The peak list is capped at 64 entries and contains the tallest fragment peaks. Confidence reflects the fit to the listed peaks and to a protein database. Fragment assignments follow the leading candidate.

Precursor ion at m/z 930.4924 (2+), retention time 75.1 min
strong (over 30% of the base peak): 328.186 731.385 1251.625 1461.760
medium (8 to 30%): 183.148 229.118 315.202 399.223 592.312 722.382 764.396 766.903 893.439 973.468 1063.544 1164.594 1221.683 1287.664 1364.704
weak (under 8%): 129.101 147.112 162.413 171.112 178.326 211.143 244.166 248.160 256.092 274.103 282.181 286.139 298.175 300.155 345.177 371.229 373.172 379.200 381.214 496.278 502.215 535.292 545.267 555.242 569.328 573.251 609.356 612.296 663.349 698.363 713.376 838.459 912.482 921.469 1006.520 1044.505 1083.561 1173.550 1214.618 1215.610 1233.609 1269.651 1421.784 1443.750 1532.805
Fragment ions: 129.101 [y1-H2O+], 147.112 [y1+], 171.112 [internal VA], 183.148 [internal PL-CO], 211.143 [internal PL], 229.118 [b2+], 248.160 [y2+], 282.181 [internal APL], 286.139 [internal DVA], 298.175 [internal PLS], 300.155 [internal GIE], 328.186 [b3+], 371.229 [a4+], 379.200 [y3+], 381.214 [b4-H2O+], 399.223 [b4+], 496.278 [b5+], 535.292 [y5+], 569.328 [internal PLSTGI], 592.312 [y6+], 609.356 [b6+], 663.349 [y7+], 722.382 [y15-H2O++], 731.385 [y15++], 764.396 [y8+], 766.903 [y16++], 893.439 [y9+], 1006.520 [y10+], 1063.544 [y11+], 1164.594 [y12+], 1233.609 [y13-H2O+], 1251.625 [y13+], 1364.704 [y14+], 1443.750 [y15-H2O+], 1461.760 [y15+], 1532.805 [y16+]
Match: LDVAPLSTGIETAGGVMTK (almost certain)
Mods: none; Elemental formula: C80H138N20O28S; Monoisotopic mass: 1858.9710 Da; Explained intensity: 81%; Bond coverage: 16 of 18; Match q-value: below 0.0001; Neutral mass: 1858.970 Da; Residues the ladder does not order: L1-D2, G15-V16

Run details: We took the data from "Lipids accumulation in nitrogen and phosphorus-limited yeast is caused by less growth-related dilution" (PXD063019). The study's record names Yarrowia lipolytica and Rhodotorula toruloides. Sample details: strain: IFO0880; material: cells; method: label-free data-dependent acquisition, Orbitrap Fusion Lumos. For digestion, trypsin was used. Fragmentation: HCD.